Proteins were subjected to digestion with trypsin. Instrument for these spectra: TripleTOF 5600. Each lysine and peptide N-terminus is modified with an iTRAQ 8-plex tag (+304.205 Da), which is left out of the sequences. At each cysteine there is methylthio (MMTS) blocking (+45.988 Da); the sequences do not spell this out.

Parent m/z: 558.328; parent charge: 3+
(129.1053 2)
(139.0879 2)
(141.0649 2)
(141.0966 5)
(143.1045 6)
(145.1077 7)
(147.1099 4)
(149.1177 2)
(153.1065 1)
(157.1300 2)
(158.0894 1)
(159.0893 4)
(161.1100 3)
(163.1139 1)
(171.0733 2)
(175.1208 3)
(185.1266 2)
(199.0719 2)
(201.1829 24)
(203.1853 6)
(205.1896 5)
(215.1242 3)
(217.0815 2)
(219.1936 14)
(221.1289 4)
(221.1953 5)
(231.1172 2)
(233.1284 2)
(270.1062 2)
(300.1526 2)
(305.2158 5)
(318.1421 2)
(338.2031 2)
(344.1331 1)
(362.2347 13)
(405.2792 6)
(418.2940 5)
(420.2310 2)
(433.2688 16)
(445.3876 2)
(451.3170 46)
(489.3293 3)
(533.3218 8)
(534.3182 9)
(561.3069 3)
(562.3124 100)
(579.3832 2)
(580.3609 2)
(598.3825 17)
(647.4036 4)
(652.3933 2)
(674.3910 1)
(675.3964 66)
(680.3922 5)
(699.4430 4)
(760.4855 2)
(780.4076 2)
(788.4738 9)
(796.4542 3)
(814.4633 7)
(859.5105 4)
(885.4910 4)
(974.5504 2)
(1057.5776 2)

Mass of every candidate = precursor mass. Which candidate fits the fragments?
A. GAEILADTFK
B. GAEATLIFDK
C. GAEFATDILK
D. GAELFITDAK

The answer is A, GAEILADTFK.

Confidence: high, 99%
Peak assignments: 451.3170: y1 | 598.3825: y2 | 699.4430: y3 | 814.4633: y4 | 885.4910: y5 | 362.2347: b1 | 433.2688: b2 | 562.3124: b3 | 675.3964: b4 | 788.4738: b5 | 859.5105: b6 | 974.5504: b7 | 796.4542: y4-H2O | 1057.5776: b8-H2O | 405.2792: a2 | 534.3182: a3 | 647.4036: a4 | 760.4855: a5 | 185.1266: int. LA | 199.0719: int. DT-H2O | 217.0815: int. DT | 300.1526: int. LAD